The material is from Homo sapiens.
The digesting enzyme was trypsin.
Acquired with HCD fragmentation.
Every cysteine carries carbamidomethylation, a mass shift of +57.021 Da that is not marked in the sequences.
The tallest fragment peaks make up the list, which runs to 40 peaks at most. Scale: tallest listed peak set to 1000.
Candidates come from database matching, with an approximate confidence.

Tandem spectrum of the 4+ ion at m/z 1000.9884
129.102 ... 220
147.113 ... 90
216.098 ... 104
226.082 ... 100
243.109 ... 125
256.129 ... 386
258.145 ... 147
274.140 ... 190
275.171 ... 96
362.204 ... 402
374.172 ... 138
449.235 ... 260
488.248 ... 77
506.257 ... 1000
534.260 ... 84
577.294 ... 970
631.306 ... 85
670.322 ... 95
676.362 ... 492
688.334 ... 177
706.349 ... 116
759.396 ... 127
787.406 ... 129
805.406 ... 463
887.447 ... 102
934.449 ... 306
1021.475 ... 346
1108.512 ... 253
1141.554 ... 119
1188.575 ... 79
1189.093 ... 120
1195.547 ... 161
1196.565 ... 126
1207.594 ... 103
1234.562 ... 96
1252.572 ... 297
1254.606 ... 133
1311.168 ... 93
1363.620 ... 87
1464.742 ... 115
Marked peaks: 147.113 y1 | 275.171 y2 | 362.204 y3 | 449.235 y4 | 506.257 y5 | 577.294 y6 | 676.362 y7 | 805.406 y8 | 934.449 y9 | 1021.475 y10 | 1108.512 y11 | 1195.547 y12 | 1252.572 y13 | 274.140 b3 | 534.260 b5 | 706.349 b7 | 1207.594 b11 | 1464.742 b14 | 1311.168 b24++ | 129.102 y1-H2O | 258.145 y2-NH3 | 488.248 y5-H2O | 1234.562 y13-H2O | 1196.565 y23-NH3++ | 256.129 b3-H2O | 688.334 b7-H2O | 1189.093 b22-NH3++ | 216.098 internal SQ | 243.109 internal NQ | 374.172 internal PFE | 631.306 internal PFESGL
Peptide: SSVIM[Oxidation]TAKPFESGLQQTEDKSLLNQGSSSEEVAGSSQK, probability 99%
PTMs: oxidation on M5
Formula: C166H274N46O66S
Precursor mass error: +0.6 ppm
Explained intensity: 89%
Bonds covered: 19 of 37
Protein: Trafficking kinesin-binding protein 2 (TRAK2, O60296)
Residues: 433-470
Neutral mass: 3999.924 Da